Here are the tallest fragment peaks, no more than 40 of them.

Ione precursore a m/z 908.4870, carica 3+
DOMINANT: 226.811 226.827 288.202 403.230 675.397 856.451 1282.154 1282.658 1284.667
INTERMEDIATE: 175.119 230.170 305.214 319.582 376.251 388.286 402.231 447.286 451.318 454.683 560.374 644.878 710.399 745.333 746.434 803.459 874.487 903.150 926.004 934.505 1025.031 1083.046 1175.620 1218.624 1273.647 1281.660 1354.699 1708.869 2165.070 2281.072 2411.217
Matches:
#1 (+304.21)-AALDAGATEAEMK(+304.21)PIQDDIR (near certain)
Chemical formula: C104[13C]14H197N27[15N]4O39S | Theoretical neutral mass: 2722.4457 Da | Bond coverage: 14 of 19 | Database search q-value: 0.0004 | Observed mass: 2722.439 Da
Ion assignments: y2 at 288.202 | y7 at 856.451 | b4 at 675.397 | y3 at 403.230 | b13^2 at 934.505 | y16^2 at 1025.031 | b1 at 376.251 | b2 at 447.286 | b18^2 at 1218.624 | b3 at 560.374 | b7 at 874.487 | y1 at 175.119 | b10 at 1175.620 | tag ion at 305.214 | b6 at 803.459 | b5 at 746.434 | y8^2 at 644.878 | y9^2 at 710.399

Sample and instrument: Cleaved with trypsin. For these measurements the instrument was Orbitrap Fusion Lumos.